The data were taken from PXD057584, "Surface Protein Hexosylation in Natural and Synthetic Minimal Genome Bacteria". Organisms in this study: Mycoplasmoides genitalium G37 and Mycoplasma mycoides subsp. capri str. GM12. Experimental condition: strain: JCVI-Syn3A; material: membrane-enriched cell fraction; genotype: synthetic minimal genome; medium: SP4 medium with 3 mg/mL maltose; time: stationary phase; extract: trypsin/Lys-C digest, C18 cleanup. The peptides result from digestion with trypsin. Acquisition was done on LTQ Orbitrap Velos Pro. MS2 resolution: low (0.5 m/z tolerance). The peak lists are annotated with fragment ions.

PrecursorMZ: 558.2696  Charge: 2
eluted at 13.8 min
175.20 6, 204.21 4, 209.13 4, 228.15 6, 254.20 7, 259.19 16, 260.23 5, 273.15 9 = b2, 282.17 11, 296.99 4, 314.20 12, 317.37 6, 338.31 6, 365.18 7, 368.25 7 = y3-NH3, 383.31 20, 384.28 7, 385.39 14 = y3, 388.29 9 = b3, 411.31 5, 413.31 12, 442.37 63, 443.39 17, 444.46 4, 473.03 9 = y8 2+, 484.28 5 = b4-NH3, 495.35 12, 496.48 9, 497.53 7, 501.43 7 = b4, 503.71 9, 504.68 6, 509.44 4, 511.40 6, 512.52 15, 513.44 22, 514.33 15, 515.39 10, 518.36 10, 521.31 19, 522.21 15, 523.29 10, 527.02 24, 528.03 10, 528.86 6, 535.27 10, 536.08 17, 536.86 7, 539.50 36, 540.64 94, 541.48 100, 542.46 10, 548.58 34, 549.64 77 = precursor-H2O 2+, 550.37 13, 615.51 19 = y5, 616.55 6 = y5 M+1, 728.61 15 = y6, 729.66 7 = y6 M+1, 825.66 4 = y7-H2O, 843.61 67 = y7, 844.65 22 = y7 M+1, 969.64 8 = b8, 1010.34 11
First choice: (+57.02)-NTDITETHK
Confidence in the match: 75%
Not ruled out: other - 25%
Measured neutral mass: 1114.525 Da